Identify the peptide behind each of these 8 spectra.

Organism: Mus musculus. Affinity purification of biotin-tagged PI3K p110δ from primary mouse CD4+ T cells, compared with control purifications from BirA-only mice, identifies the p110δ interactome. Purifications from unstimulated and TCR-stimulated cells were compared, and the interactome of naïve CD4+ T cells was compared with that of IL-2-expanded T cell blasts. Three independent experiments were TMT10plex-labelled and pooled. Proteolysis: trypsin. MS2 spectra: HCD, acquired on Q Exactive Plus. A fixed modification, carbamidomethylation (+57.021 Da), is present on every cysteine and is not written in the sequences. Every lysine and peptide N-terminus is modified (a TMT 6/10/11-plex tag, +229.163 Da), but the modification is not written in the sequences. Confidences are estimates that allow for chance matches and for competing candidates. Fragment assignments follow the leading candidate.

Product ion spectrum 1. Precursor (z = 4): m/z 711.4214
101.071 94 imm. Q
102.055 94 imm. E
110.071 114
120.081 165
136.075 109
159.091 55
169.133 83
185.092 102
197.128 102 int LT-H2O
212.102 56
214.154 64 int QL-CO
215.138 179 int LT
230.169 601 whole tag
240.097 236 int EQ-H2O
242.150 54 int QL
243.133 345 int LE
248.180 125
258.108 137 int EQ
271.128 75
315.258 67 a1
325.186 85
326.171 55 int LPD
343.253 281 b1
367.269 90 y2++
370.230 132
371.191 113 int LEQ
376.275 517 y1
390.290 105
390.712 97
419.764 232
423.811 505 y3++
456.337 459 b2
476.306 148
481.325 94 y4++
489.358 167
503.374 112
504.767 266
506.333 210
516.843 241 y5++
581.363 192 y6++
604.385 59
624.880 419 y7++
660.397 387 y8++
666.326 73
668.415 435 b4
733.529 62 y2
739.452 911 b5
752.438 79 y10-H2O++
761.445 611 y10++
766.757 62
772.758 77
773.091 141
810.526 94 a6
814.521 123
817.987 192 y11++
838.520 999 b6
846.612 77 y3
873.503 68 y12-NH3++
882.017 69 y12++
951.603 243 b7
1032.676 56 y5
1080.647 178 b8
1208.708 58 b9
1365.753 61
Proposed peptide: LLPDAVLEQLTTASEADIKK 99%
Mass error: -3.7 ppm
Matched intensity: 76%
Protein: U3 small nucleolar RNA-associated protein NOL7 (Nol7, Q9D7Z3)
Residues: 109-128

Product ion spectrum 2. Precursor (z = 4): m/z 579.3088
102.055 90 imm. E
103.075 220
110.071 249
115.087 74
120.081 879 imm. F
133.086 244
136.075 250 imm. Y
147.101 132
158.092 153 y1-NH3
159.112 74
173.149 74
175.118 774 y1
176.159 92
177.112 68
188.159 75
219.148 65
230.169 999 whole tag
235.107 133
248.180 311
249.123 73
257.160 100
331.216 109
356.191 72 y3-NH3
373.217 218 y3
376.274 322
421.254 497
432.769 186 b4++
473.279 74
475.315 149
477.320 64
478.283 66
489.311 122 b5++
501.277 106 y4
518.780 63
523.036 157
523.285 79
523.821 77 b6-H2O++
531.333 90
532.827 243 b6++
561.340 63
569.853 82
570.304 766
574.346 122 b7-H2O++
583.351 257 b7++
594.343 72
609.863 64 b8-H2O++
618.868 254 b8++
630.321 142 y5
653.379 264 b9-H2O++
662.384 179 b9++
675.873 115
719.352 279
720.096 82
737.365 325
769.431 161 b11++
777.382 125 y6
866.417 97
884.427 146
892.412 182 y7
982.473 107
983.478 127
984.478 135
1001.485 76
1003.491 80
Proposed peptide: KYGGISTASVDFEQPTR 90%
Mass error: -13.4 ppm
Matched intensity: 49%
Protein: RNA-binding protein 10 (Rbm10, Q99KG3)
Residues: 837-853

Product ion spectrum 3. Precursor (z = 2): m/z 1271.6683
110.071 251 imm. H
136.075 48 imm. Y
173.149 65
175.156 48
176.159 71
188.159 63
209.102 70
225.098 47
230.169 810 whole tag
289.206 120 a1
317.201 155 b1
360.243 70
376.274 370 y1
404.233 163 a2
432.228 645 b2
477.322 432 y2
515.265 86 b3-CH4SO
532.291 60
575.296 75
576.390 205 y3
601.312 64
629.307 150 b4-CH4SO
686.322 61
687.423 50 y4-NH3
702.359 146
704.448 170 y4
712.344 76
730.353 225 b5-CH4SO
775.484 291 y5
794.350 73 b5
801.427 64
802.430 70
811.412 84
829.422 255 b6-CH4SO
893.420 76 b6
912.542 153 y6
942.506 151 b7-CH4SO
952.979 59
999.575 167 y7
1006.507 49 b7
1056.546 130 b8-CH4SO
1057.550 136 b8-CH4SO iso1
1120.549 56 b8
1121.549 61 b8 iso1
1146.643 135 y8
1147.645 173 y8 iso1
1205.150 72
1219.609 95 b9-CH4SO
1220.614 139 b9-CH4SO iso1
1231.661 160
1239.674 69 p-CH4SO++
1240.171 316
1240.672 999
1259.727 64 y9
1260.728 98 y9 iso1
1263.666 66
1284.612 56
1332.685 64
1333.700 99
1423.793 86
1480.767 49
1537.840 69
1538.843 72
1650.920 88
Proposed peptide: SDM[Oxidation]NTVLNYIFSHAQVTK 99%
Mass error: -3.2 ppm
Matched intensity: 65%
Protein: Acetyl-CoA carboxylase 1 (Acaca, Q5SWU9)
Residues: 1018-1035

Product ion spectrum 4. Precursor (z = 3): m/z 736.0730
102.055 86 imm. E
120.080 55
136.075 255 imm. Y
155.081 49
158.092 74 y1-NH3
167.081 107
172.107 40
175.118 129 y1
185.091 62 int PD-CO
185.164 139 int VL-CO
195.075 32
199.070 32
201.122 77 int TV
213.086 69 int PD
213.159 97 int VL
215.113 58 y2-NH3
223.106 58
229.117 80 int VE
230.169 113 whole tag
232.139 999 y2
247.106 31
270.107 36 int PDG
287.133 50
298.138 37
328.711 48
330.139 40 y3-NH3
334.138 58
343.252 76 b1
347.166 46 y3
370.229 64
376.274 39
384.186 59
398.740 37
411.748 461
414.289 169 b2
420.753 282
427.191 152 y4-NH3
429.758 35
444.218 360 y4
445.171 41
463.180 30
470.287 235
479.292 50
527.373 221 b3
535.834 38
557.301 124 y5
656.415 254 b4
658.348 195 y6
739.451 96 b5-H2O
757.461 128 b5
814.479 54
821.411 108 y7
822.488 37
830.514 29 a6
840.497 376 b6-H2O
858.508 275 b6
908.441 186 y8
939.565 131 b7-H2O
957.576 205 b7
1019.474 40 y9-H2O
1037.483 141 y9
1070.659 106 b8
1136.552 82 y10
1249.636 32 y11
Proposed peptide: LALETTVLVESYTLPDGR 99%
Mass error: -5.6 ppm
Matched intensity: 74%
Protein: Actin-related protein 2 (Actr2, P61161)
Residues: 233-250

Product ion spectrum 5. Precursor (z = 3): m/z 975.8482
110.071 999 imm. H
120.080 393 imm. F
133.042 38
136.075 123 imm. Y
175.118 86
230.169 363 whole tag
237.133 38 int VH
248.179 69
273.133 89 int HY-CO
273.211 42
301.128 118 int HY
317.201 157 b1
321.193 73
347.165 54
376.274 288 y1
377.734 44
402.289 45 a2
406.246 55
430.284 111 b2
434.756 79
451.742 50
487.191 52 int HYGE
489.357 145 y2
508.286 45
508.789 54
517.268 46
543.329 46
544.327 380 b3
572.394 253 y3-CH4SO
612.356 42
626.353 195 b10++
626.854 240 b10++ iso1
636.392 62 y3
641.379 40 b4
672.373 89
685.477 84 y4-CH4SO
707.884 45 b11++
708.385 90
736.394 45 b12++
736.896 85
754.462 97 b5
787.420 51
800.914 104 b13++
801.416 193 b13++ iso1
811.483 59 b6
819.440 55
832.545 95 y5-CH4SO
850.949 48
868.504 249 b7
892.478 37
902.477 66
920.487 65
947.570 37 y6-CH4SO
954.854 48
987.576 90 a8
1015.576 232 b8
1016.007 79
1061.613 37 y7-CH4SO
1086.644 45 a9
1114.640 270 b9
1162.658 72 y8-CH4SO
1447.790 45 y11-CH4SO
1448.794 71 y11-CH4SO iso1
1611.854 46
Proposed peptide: SINPLGGFVHYGEVTNDFIM[Oxidation]LK 90%
Mass error: -9.7 ppm
Matched intensity: 79%

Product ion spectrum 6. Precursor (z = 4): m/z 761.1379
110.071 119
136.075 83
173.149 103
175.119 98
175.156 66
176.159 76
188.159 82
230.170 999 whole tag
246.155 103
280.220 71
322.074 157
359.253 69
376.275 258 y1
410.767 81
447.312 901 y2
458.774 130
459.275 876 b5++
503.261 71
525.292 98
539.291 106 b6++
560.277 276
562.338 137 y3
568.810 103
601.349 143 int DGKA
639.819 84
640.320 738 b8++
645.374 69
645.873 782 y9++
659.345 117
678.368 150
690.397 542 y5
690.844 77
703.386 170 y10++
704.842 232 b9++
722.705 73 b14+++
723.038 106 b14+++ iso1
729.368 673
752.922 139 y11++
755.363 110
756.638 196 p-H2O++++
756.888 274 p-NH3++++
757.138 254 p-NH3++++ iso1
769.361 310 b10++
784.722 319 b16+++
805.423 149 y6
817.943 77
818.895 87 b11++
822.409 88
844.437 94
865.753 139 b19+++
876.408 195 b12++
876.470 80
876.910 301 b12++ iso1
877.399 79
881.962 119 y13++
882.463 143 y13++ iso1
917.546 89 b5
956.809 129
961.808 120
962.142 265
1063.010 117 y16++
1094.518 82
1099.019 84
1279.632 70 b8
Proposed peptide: KGTGDCSDEEVDGKADGADAK 99%
Mass error: -6.8 ppm
Matched intensity: 68%
Protein: Myosin-9 (Myh9, Q8VDD5)
Residues: 1937-1957

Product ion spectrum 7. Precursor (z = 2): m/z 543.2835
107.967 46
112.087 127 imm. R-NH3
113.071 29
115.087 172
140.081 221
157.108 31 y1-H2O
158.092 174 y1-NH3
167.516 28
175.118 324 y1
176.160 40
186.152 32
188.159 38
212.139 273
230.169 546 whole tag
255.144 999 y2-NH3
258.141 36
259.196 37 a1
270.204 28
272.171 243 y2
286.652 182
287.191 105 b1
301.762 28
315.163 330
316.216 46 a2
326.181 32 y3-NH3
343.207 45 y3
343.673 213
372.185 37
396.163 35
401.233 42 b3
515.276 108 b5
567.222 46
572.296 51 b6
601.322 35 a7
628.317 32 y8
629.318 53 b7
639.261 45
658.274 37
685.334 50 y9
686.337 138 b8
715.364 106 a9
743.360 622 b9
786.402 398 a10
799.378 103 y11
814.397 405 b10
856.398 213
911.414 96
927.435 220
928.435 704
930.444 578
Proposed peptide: GGGGGGGGGAPR 99%
Mass error: -4.8 ppm
Matched intensity: 57%
Protein: Serine/arginine-rich splicing factor 1 (Srsf1, Q6PDM2)
Residues: 98-109

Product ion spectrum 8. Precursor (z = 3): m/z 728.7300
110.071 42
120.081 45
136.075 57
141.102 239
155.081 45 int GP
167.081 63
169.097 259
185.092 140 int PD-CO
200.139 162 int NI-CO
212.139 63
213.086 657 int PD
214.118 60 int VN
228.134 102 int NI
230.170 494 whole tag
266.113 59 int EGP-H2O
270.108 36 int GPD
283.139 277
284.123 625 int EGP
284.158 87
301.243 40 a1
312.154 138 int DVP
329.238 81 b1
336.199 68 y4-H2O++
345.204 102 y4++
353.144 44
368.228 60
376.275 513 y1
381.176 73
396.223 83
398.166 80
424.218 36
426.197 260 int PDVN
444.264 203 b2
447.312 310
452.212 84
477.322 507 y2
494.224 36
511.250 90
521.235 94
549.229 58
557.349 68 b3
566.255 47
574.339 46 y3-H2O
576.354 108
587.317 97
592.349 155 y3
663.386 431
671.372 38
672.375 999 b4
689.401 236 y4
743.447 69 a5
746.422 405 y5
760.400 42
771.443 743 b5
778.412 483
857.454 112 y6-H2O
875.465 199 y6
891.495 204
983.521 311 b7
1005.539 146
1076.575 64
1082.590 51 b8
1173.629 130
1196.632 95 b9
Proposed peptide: VDIDVPDVNIEGPDTK 99%
Mass error: -2.1 ppm
Matched intensity: 66%
Protein: AHNAK nucleoprotein (Ahnak, E9Q616)
Residues: 1539-1554